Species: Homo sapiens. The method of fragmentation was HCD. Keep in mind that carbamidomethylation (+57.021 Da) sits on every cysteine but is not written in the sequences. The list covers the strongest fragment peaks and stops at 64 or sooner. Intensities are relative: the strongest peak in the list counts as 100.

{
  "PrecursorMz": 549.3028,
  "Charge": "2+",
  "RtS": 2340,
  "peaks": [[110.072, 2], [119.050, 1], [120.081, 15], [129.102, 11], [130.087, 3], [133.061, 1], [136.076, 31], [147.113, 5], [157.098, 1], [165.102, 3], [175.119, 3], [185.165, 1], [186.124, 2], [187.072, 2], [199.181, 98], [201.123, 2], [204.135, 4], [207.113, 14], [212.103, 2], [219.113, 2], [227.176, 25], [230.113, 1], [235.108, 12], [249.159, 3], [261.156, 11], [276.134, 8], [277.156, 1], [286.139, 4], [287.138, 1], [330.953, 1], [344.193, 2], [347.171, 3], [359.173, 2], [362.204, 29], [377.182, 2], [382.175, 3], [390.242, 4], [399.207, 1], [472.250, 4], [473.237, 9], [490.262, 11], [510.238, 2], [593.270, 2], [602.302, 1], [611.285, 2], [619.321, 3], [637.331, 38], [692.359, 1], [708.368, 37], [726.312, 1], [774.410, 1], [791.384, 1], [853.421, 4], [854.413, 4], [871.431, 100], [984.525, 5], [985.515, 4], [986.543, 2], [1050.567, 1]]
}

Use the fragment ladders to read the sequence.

At charge 2+, a precursor m/z of 549.3028 gives a neutral mass of 1096.591 Da.

Starting from water plus a proton (19.018), the y series reads from the C-terminus:
y1 147.113: +128.095 = K
y2 204.135: +57.022 = G
y3 261.156: +57.021 = G
y4 362.204: +101.048 = T
y5 490.262: +128.058 = Q
y6 637.331: +147.069 = F
y7 708.368: +71.037 = A
y8 871.431: +163.063 = Y
Taking the last y ion from MH+ leaves 226.17 = tentatively L/I + L/I

b ions read from the N-terminal end; the starting point is a proton (1.007):
b2 227.176: +226.169 = tentatively L/I + L/I
b3 390.242: +163.066 = Y

From these steps alone: <226.169>YAFQTGGK.

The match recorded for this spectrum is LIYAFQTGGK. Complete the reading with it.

The gap of 226.169 is LI, calculated 226.168.
Whole peptide: calculated 1096.592 Da, measured 1096.591.

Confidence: near certain, 99%
Explained peaks: y_1 147.11, y_2 204.14, y_3 261.16, y_4 362.20, y_5 490.26, y_6 637.33, y_7 708.37, y_8 871.43, b_2 227.18, b_3 390.24, y_1-H2O 129.10, y_1-NH3 130.09, y_2-H2O 186.12, y_4-H2O 344.19, y_5-H2O 472.25, y_5-NH3 473.24, y_6-H2O 619.32, y_8-H2O 853.42, y_8-NH3 854.41, a_2 199.18, int. YA-CO 207.11, int. QT-H2O 212.10, int. AF 219.11, int. QT 230.11, int. YA 235.11, int. IY-CO 249.16, int. FQ 276.13, int. IY 277.16, int. QTG 287.14, int. AFQ 347.17, int. FQT-H2O 359.17, int. FQT 377.18, int. YAF 382.18, int. YAFQ 510.24, immonium F 120.08, immonium Y 136.08